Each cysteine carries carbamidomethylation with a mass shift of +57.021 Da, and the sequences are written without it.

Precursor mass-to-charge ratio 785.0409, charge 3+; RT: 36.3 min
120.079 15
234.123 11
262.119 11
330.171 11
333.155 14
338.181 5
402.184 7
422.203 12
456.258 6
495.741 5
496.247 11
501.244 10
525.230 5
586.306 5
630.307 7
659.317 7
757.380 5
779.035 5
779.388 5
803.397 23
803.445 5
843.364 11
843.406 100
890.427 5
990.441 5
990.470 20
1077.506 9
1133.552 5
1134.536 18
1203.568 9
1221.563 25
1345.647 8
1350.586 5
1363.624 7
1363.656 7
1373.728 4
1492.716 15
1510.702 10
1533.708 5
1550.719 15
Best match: NFASVQGVSLESGSFPSYSAYR
P(correct): 99%
Other contenders: none in contention
Modifications: none; Mass error: -0.6 ppm; Matched intensity: 80%; Bonds covered: 13 of 21; Protein: Collagen alpha-1(XII) chain (Col12a1, Q60847); Residues: 2535-2556; Taxon: Mus musculus; Stretches of unproven order: N1-F2, S4-V8, P16-S17, S19-A20, Y21-R22
What each peak is:
120.079 15 Imm-F
234.123 11 a2
262.119 11 b2
330.171 11 none
333.155 14 b3
338.181 5 y2
402.184 7 b4-H2O
422.203 12 y7++
456.258 6 none
495.741 5 y8++
496.247 11 y4
501.244 10 b5-H2O
525.230 5 none
586.306 5 none
630.307 7 none
659.317 7 y5
757.380 5 none
779.035 5 prec-H2O+++
779.388 5 none
803.397 23 b8
803.445 5 none
843.364 11 none
843.406 100 y7
890.427 5 b9
990.441 5 none
990.470 20 y8
1077.506 9 y9
1133.552 5 none
1134.536 18 y10
1203.568 9 none
1221.563 25 y11
1345.647 8 b14-H2O
1350.586 5 y12
1363.624 7 none
1363.656 7 b14
1373.728 4 none
1492.716 15 b15-H2O
1510.702 10 b15
1533.708 5 y14-NH3
1550.719 15 y14

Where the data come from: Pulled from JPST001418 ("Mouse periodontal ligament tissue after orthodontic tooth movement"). This sample is of Mus musculus origin. The sample: strain: C57BL/6J; material: periodontal ligament, distal side (tension); treatment: orthodontic tooth movement (Ni-Ti coil spring, 25 gf); time: 14 days. Proteins were digested with trypsin. The mass spectrometer was TripleTOF 5600.